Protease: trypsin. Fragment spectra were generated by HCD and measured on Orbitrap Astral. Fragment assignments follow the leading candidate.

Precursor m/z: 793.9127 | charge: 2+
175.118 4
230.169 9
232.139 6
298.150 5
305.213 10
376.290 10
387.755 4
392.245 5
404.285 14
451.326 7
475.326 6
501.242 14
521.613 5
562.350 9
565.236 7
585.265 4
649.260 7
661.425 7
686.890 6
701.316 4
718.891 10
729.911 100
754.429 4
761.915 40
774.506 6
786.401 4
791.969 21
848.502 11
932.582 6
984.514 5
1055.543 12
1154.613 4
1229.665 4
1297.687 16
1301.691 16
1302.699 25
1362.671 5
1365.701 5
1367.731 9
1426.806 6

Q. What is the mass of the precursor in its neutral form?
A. 1585.811 Da; that is (m/z − 1.00728) times 2.

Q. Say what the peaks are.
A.
y1	175.12
y2	232.14
b1	404.29
b2	475.33
b3	562.35
b4	661.43
b5	774.51
b7	932.58
a1	376.29
prec-64^2+	761.92
tag ion	305.21

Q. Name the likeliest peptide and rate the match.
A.
- [+304.2071]-VASVLGTM[+15.9949]EM[+15.9949]GR, probability 99%

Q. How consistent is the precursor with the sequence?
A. That is an error of -1.3 ppm, since the calculated m/z is 793.9137.

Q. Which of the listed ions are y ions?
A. y1 and y2.